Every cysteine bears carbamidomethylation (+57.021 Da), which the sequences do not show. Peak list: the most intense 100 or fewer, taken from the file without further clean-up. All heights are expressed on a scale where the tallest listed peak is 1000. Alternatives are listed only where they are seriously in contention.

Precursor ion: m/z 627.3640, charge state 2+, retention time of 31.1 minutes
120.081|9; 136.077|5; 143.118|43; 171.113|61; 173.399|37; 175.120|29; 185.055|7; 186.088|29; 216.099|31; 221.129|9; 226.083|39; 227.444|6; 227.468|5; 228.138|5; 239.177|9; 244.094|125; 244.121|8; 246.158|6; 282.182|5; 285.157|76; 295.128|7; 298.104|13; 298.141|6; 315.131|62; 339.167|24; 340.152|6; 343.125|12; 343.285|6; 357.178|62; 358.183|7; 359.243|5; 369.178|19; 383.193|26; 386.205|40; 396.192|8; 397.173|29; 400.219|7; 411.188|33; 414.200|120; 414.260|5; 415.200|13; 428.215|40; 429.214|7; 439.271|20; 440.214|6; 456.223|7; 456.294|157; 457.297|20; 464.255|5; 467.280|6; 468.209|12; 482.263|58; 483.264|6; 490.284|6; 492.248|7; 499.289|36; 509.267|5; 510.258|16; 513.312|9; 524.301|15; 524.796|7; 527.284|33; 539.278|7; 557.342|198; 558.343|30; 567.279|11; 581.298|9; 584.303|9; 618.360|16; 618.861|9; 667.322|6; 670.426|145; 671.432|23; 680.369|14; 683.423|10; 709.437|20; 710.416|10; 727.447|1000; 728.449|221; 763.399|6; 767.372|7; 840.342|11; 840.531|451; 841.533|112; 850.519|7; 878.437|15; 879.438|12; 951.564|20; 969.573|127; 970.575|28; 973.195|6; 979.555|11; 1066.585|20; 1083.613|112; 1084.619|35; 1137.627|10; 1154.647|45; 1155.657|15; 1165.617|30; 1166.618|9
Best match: VANELGLTPLAR
Posterior probability: 0.99
Chemical formula: C55H96N16O17
Theoretical neutral mass: 1252.7139 Da
Precursor error: -0.4 ppm
Explained intensity: 88%
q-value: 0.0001
Source protein: Beta-ketoadipyl-CoA thiolase (pcaF2, A0A0D8FSY7)
Protein positions: 257-268
Species: Ferrimicrobium acidiphilum
Observed mass: 1252.713 Da
Peaks accounted for: 727.447 -> y7, 840.531 -> y8, 728.449 -> y7 M+1, 557.342 -> y5, 456.294 -> y4, 670.426 -> y6, 969.573 -> y9, 244.094 -> internal NE, 414.200 -> b4, 1083.613 -> y10, 841.533 -> y8 M+1, 285.157 -> b3, 357.178 -> internal NEL, 315.131 -> internal ANE, 171.113 -> b2, 1154.647 -> y11, 143.118 -> a2, 386.205 -> a4, 428.215 -> internal ANEL, 226.083 -> internal NE-H2O, 499.289 -> a5, 1084.619 -> y10 M+1, 527.284 -> b5, 216.099 -> internal NE-CO, 558.343 -> y5 M+1, 397.173 -> b4-NH3, 186.088 -> internal AN, 175.120 -> y1, 970.575 -> y9 M+1, 339.167 -> internal NEL-H2O, 671.432 -> y6 M+1, 439.271 -> y4-NH3, 951.564 -> y9-H2O, 457.297 -> y4 M+1, 709.437 -> y7-H2O, 1066.585 -> y10-NH3, 618.360 -> prec-H2O^2, 510.258 -> b5-NH3, 1155.657 -> y11 M+1, 680.369 -> b7-NH3, 415.200 -> b4 M+1, 567.279 -> b6-NH3, 710.416 -> y7-NH3, 1137.627 -> y11-NH3, 618.861 -> prec-H2O^2 M+1, 584.303 -> b6, 396.192 -> b4-H2O, 358.183 -> internal NEL M+1, 246.158 -> y2, 359.243 -> y3, 282.182 -> internal PLA

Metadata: organism=Ferrimicrobium acidiphilum DSM 19497. Recorded for this sample: run type: fraction series; strain: DSM 19497; material: cells; fraction: basic reverse phase fraction 10. Protease for the digest: trypsin. Mass spectrometer: Orbitrap Fusion. Fragmentation method: HCD.